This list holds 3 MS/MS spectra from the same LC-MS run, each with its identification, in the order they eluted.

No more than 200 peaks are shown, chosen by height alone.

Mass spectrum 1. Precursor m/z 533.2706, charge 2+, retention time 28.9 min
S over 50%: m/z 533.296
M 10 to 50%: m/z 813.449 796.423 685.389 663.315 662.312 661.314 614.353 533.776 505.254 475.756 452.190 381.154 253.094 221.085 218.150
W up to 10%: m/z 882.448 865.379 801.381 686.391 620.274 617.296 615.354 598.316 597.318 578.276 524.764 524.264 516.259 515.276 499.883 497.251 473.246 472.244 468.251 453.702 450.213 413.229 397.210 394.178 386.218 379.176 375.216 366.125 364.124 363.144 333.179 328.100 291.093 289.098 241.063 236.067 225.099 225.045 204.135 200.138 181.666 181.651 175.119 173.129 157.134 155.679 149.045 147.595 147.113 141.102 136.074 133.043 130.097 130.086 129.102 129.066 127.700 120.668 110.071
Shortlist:
1) DHQAPALDAK (0.99)
Fragment matches:
m/z 253.09: b2+
m/z 685.39: y7+
m/z 218.15: y2+
m/z 614.35: y6+
m/z 381.15: b3+
m/z 452.19: b4+
m/z 796.42: y8-NH3+
m/z 813.45: y8+
m/z 475.76: y9++
m/z 129.10: y1-H2O+
m/z 397.21: PALD internal
m/z 147.11: y1+
m/z 225.10: a2+
m/z 363.14: b3-H2O+
m/z 524.26: precursor-H2O++
m/z 524.76: precursor-H2O++ isotope
m/z 333.18: y3+
m/z 620.27: b6+
m/z 686.39: y7+ isotope
m/z 615.35: y6+ isotope
m/z 130.09: y1-NH3+
m/z 110.07: imm. H
m/z 200.14: y2-H2O+
m/z 364.12: b3-NH3+

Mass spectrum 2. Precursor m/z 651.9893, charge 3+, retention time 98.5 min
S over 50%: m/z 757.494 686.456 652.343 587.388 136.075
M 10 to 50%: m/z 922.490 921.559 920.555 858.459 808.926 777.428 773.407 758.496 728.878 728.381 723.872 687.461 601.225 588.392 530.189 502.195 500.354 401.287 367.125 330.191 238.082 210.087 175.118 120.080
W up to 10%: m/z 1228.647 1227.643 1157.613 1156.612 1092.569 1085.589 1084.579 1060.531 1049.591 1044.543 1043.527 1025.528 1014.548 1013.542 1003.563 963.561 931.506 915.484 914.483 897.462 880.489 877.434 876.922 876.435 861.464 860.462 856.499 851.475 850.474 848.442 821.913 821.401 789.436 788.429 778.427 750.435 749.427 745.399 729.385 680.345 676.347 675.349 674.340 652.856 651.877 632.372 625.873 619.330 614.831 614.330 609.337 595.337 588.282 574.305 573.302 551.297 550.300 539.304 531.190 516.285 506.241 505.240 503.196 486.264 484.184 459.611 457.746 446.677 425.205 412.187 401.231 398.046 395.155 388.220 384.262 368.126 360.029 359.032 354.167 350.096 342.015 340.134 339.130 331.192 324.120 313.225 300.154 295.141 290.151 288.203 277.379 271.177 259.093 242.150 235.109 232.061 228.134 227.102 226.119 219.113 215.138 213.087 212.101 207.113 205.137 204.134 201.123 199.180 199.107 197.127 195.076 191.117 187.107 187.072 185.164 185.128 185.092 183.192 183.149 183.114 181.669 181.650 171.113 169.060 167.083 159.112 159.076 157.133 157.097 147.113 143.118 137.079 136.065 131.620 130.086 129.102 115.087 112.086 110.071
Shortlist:
1) SPQGEPMALEHNIFVER (0.90)
Fragment matches:
m/z 175.12: y1+
m/z 120.08: imm. F
m/z 728.38: y12++
m/z 728.88: y12++ isotope
m/z 777.43: y6+
m/z 914.48: y7+
m/z 550.30: y4+
m/z 157.10: a2+
m/z 1043.53: y8+
m/z 110.07: imm. H
m/z 185.09: b2+
m/z 1228.65: y10+ isotope
m/z 1227.64: y10+
m/z 915.48: y7+ isotope
m/z 729.39: y12++ 2nd isotope
m/z 876.44: y15-H2O++
m/z 614.33: y10++
m/z 876.92: y15-NH3++
m/z 614.83: y10++ isotope
m/z 778.43: y6+ isotope
m/z 295.14: b3-H2O+
m/z 1157.61: y9+ isotope
m/z 1156.61: y9+
m/z 457.75: y7++
m/z 821.40: y14++
m/z 897.46: y7-NH3+
m/z 1025.53: y8-H2O+
m/z 167.08: b2-H2O+
m/z 112.09: imm. R-NH3

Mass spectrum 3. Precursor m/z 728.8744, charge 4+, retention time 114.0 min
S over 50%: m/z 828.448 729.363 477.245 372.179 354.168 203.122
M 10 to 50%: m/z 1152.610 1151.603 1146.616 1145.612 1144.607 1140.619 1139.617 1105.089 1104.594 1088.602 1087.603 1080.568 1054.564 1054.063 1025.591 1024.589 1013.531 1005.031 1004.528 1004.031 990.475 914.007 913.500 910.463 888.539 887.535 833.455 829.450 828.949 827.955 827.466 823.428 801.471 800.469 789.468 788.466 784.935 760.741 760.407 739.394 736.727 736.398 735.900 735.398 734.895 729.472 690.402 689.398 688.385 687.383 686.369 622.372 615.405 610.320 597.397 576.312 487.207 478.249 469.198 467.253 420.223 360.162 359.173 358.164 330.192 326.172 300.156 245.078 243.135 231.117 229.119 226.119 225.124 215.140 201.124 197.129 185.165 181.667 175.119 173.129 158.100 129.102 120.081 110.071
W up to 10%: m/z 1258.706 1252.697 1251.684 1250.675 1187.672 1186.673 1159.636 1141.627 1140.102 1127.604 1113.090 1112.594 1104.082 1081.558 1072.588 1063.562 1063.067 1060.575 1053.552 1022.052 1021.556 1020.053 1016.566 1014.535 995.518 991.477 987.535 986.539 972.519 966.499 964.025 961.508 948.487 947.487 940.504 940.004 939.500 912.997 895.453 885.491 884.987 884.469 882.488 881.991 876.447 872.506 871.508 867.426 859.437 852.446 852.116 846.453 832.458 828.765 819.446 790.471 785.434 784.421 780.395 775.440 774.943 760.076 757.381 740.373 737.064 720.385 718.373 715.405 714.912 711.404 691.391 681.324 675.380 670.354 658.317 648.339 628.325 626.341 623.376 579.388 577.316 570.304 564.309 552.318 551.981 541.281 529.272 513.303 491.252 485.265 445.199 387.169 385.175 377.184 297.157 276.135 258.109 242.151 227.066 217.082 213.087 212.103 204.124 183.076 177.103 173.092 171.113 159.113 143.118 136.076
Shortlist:
1) MVEAGFATVEDVDKAVVAGLSHPM(ox)GPLR (0.90)
Fragment matches:
m/z 203.12: a2+
m/z 231.12: b2+
m/z 686.37: y6+
m/z 120.08: imm. F
m/z 576.31: y11++
m/z 1004.53: y19++ isotope
m/z 1139.62: y22++
m/z 622.37: y6-CH4SO+
m/z 1005.03: y19++ 2nd isotope
m/z 360.16: b3+
m/z 760.41: y22+++ isotope
m/z 1080.57: y10+
m/z 760.74: y22+++ 2nd isotope
m/z 910.46: y8+
m/z 175.12: y1+
m/z 1054.06: y20++ isotope
m/z 1087.60: y11-CH4SO+
m/z 110.07: imm. H
m/z 1054.56: y20++ 2nd isotope
m/z 1004.03: y19++
m/z 1151.60: y11+
m/z 300.16: VEA internal
m/z 823.43: y7+
m/z 1152.61: y11+ isotope
m/z 1088.60: y11-CH4SO+ isotope
m/z 1250.68: y12+
m/z 1016.57: y10-CH4SO+
m/z 204.12: a2+ isotope
m/z 832.46: y16++
m/z 1252.70: y12+ 2nd isotope
m/z 760.08: y22+++
m/z 882.49: y17++ isotope
m/z 1022.05: y20-CH4SO++ isotope
m/z 940.00: y18++ isotope
m/z 775.44: y15++ isotope
m/z 940.50: y18++ 2nd isotope
m/z 377.18: GFAT internal
m/z 1186.67: y12-CH4SO+
m/z 258.11: EAG internal
m/z 774.94: y15++
m/z 881.99: y17++
m/z 1251.68: y12+ isotope
m/z 1053.55: y20++
m/z 242.15: AGL internal
m/z 1021.56: y20-CH4SO++
m/z 1187.67: y12-CH4SO+ isotope
m/z 1104.08: y21++
m/z 445.20: TVED internal
m/z 276.14: AGF internal
m/z 675.38: y13++
m/z 939.50: y18++
m/z 623.38: y6-CH4SO+ isotope
m/z 995.52: y19-NH3++
Probably mixed in: KPFQSVIADTGISVSEIDHVVLVGGSTR (4+), giving y4+ 420.22, y5+ 477.25, b6+ 687.38, y7+ 689.40, y8+ 788.47, b7+ 800.47, b8+ 871.51, y9+ 887.54, b9+ 986.54, b11+ 1144.61

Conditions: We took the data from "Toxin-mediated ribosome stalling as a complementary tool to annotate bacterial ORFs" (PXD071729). Sampled organism(s): Mycobacterium tuberculosis H37Rv. The study uses induction of the ribosome-stalling toxin VapC4 in Mycobacterium tuberculosis to find newly synthesized proteins and help annotate open reading frames. A vapC4 expression plasmid was induced (or not) with anhydrotetracycline in a parental strain and a vapBC4 deletion strain, and nascent proteins were labelled and enriched. Cultures induced with anhydrotetracycline 36 h, labelled with azidohomoalanine 12 h; newly synthesized proteins captured on alkyne click-chemistry resin, on-column trypsin digestion; label-free LC-MS/MS on Orbitrap Eclipse. Proteins were digested with trypsin. Acquisition instrument: Orbitrap Eclipse.